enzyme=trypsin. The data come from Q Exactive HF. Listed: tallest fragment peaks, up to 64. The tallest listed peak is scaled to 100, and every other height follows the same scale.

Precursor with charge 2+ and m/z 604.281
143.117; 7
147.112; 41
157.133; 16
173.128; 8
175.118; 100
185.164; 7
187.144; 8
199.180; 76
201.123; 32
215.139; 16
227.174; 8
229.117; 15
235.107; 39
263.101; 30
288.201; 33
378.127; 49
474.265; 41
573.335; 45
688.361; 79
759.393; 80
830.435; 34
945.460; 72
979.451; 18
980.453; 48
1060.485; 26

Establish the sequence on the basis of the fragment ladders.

The precursor is at m/z 604.281, its charge is 2+, and its neutral mass is 1206.547 Da.

y-ion series, C-terminus onward, starting at 19.018 (water plus a proton):
y1 175.118: +156.100 = R
y? 474.265: +299.147 = a gap (could be L/I + W, in either order)
y? 573.335: +99.070 = V
y? 688.361: +115.026 = D
y? 759.393: +71.032 = A
y? 830.435: +71.042 = A
y? 945.460: +115.025 = D
y? 1060.485: +115.025 = possibly D
From the final y ion to the full peptide (MH+): 147.07 = F

b series | from N-terminus | start H+ (1.007):
b2 263.101: +262.094 = a gap (could be D + F, or M + M, in either order)
b3 378.127: +115.026 = D

These singly charged ions give only part of the sequence: F{115.025}DAADV{299.147}R.

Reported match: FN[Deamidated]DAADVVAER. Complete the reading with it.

115.025: N[Deamidated], 115.027 by calculation
299.147: VAE, 299.148 by calculation
Its calculated mass is 1206.552 Da, and the precursor gives 1206.547.

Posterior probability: 99%
Identified fragments: y1 175.12; y4 474.27; y5 573.34; y6 688.36; y7 759.39; y8 830.44; y9 945.46; y10 1060.49; b2 263.10; b3 378.13; a2 235.11